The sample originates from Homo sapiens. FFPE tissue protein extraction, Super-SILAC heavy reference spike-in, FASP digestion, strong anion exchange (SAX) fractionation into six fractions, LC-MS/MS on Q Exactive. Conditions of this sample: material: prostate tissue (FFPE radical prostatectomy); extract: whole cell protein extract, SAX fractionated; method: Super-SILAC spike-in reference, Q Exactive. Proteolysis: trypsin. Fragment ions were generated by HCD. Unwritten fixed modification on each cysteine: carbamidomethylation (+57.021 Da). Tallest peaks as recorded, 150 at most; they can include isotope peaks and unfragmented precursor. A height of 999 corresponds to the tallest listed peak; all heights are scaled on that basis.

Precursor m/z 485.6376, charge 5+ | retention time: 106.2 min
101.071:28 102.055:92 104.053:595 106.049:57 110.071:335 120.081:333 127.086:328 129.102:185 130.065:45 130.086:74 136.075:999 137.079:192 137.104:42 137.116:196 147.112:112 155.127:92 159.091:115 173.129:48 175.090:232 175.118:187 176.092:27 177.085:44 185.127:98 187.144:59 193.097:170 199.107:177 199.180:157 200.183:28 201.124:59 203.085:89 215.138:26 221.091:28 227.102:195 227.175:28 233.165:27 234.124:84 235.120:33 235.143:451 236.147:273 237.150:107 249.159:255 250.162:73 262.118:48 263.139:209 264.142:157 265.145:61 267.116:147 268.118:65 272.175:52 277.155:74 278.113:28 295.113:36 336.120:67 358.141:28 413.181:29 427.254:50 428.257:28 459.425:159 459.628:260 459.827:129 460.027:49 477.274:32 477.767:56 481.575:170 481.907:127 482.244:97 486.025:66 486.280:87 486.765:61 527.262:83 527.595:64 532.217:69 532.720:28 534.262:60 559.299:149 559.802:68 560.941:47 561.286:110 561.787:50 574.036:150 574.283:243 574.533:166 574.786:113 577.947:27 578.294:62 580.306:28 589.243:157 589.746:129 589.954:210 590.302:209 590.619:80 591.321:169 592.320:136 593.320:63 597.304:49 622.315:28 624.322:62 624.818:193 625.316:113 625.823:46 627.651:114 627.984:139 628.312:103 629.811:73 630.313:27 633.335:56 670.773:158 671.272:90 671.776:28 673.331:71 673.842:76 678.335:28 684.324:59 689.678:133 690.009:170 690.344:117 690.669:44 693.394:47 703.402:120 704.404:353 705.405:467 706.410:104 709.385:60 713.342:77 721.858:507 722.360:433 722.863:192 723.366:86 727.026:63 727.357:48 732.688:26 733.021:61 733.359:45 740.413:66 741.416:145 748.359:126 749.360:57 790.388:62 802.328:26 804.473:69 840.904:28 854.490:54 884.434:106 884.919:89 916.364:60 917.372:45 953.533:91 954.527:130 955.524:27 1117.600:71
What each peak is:
imm(E) 102.055
imm(M) 104.053
imm(H) 110.071
imm(Y) 136.075
imm(Y)+i 137.079
imm(W) 159.091
y1 175.118
b3 358.141
int(PEW) 413.181
y19(5+) 459.425
y19(5+)+i 459.628
y19(5+)+2i 459.827
y19(5+)+3i 460.027
y12(3+) 481.575
y12(3+)+i 481.907
y12(3+)+2i 482.244
y13(3+) 527.262
y13(3+)+i 527.595
y14(3+) 560.941
y9(2+) 561.286
y9(2+)+i 561.787
y15(3+) 589.954
y16(3+) 627.651
y16(3+)+i 627.984
y10(2+) 629.811
y10(2+)+i 630.313
y11(2+) 673.331
y17(3+) 689.678
y17(3+)+i 690.009
y17(3+)+2i 690.344
y12-NH3(2+) 713.342
y12(2+) 721.858
y12(2+)+i 722.360
y12(2+)+2i 722.863
y12(2+)+3i 723.366
y18(3+) 732.688
y18(3+)+i 733.021
y18(3+)+2i 733.359
y13(2+) 790.388
y14(2+) 840.904
y15(2+) 884.434
Best match: MPEWLSTHPSHGNRVEYLDR
Confidence: 99%
Modifications: none
Theoretical neutral mass: 2423.1441 Da
Error: +3.1 ppm
Bonds covered: 12 of 19
From protein: Metalloendopeptidase OMA1, mitochondrial (OMA1, Q96E52)
Protein positions: 432-451
Protein's organism: Homo sapiens
Observed mass: 2423.152 Da
Stretches of unproven order: G12-D19